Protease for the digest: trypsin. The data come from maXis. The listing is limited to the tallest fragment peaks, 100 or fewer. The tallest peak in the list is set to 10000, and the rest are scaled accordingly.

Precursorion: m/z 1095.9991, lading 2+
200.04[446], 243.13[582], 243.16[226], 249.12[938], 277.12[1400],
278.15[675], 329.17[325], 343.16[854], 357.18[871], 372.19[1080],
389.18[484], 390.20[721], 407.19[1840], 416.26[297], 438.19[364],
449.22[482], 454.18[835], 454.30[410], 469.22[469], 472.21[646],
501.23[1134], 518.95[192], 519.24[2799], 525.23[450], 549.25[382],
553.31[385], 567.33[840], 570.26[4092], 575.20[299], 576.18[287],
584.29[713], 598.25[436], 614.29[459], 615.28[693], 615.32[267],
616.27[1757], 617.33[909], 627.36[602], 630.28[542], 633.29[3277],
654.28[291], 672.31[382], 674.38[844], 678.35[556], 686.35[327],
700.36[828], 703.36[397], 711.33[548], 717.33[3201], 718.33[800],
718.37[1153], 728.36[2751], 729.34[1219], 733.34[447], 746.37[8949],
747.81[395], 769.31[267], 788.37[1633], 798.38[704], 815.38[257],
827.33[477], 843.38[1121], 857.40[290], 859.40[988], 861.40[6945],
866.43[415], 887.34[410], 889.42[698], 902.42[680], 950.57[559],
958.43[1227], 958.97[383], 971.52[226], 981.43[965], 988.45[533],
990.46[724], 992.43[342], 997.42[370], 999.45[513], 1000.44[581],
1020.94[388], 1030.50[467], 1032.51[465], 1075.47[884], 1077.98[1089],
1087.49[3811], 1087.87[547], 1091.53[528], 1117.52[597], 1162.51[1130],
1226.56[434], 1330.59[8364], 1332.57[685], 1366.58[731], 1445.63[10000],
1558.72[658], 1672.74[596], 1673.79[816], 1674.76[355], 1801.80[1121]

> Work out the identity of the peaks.
| m/z | ion |
|---|---|
| 278.15 | y2 |
| 407.19 | y3 |
| 570.26 | y4 |
| 717.33 | y5 |
| 788.37 | y6 |
| 859.40 | y7 |
| 988.45 | y8 |
| 1075.47 | y9 |
| 1162.51 | y10 |
| 1330.59 | y12 |
| 1445.63 | y13 |
| 1558.72 | y14 |
| 1672.74 | y15 |
| 1801.80 | y16 |
| 277.12 | b2 |
| 390.20 | b3 |
| 519.24 | b4 |
| 633.29 | b5 |
| 746.37 | b6 |
| 861.40 | b7 |
| 389.18 | y3-18 |
| 372.19 | b3-18 |
| 501.23 | b4-18 |
| 615.28 | b5-18 |
| 616.27 | b5-17 |
| 728.36 | b6-18 |
| 729.34 | b6-17 |
| 843.38 | b7-18 |
| 249.12 | a2 |
| 718.37 | a6 |
| 1087.49 | prec-17(2+) |
| 243.13 | internal LE |
| 343.16 | internal NID |
| 357.18 | internal LEN |

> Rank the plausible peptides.
EFLENIDPASSEAAFYEMK (99%)